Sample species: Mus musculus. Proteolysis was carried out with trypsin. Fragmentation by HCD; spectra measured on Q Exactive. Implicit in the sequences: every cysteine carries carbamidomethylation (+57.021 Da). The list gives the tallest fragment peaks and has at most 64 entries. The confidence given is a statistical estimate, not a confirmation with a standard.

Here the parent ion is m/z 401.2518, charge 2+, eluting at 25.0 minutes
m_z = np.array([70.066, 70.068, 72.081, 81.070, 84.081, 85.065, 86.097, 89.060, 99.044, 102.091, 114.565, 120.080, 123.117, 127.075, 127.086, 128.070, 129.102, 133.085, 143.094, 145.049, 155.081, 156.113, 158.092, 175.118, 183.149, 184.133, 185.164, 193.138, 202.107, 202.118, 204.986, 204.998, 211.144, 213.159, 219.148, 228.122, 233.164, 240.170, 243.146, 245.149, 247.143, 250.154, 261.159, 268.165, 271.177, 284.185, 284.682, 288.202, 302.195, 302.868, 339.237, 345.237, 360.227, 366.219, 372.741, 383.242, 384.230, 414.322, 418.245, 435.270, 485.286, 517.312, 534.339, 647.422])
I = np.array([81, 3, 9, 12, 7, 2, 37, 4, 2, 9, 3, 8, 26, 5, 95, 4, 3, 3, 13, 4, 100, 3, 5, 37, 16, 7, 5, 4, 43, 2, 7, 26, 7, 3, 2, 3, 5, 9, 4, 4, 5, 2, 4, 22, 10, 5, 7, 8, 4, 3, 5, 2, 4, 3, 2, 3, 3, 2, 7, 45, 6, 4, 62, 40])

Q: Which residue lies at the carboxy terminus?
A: Arginine, symbol R.

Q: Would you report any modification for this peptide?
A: No, there is none to report.

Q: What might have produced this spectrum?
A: GPLVFLR
Posterior probability: 99%

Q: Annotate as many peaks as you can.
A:
155.081,b(2)
127.086,a(2)
70.066,imm P
534.339,y(4)
435.270,y(3)
647.422,y(5)
175.118,y(1)
86.097,imm L/I
268.165,b(3)
183.149,internal-PL-28
271.177,y(2)-17
240.170,a(3)
72.081,imm V
120.080,imm F
288.202,y(2)
211.144,internal-PL
418.245,y(3)-17
247.143,internal-VF
233.164,internal-FL-28
158.092,y(1)-17
185.164,internal-LV-28
360.227,internal-LVF
517.312,y(4)-17
261.159,internal-FL
213.159,internal-LV
372.741,y(6)^2
219.148,internal-VF-28
250.154,b(3)-18

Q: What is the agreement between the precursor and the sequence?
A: Theoretical m/z = 401.2527, thus error = -2.3 ppm.

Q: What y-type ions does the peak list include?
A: y1, y2, y3, y4, y5 and y6.